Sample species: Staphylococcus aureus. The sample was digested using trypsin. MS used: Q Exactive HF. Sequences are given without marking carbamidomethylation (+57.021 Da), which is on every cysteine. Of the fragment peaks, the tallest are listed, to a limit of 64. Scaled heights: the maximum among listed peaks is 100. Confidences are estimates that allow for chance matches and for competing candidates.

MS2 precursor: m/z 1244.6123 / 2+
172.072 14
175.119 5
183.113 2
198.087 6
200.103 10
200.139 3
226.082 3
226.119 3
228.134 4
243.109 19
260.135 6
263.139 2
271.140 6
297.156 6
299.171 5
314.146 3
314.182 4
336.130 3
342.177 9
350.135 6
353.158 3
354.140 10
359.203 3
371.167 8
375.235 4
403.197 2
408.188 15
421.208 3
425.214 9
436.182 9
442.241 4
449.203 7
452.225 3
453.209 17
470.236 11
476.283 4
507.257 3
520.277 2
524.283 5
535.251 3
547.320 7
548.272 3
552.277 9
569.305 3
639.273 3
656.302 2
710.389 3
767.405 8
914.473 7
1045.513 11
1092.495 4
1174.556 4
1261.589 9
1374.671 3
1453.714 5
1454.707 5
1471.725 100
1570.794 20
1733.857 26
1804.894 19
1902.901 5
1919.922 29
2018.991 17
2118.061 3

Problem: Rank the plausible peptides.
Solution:
1) GNAQVVN[Deamidated]AYVPLSEMFGYATSLR (confidence 0.99)

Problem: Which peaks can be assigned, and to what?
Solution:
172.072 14 b2
175.119 5 y1
183.113 2 ?
198.087 6 ?
200.103 10 internal AQ
200.139 3 internal QV-CO
226.082 3 b3-NH3
226.119 3 ?
228.134 4 internal QV
243.109 19 b3
260.135 6 ?
263.139 2 internal YV
271.140 6 ?
297.156 6 ?
299.171 5 internal AQV
314.146 3 internal NAQ
314.182 4 ?
336.130 3 ?
342.177 9 ?
350.135 6 internal N[Deamidated]AY
353.158 3 b4-H2O
354.140 10 b4-NH3
359.203 3 ?
371.167 8 b4
375.235 4 y3
403.197 2 ?
408.188 15 ?
421.208 3 ?
425.214 9 ?
436.182 9 ?
442.241 4 a5
449.203 7 internal VN[Deamidated]AY
452.225 3 b5-H2O
453.209 17 b5-NH3
470.236 11 b5
476.283 4 y4
507.257 3 ?
520.277 2 ?
524.283 5 ?
535.251 3 ?
547.320 7 y5
548.272 3 ?
552.277 9 b6-NH3
569.305 3 b6
639.273 3 ?
656.302 2 ?
710.389 3 y6
767.405 8 y7
914.473 7 y8
1045.513 11 y9
1092.495 4 ?
1174.556 4 y10
1261.589 9 y11
1374.671 3 y12
1453.714 5 y13-H2O
1454.707 5 y13-NH3
1471.725 100 y13
1570.794 20 y14
1733.857 26 y15
1804.894 19 y16
1902.901 5 y17-NH3
1919.922 29 y17
2018.991 17 y18
2118.061 3 y19

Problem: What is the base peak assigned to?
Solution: The peak at m/z 1471.725 belongs to y13, i.e. the last 13 residues (PLSEMFGYATSLR), charge 1+.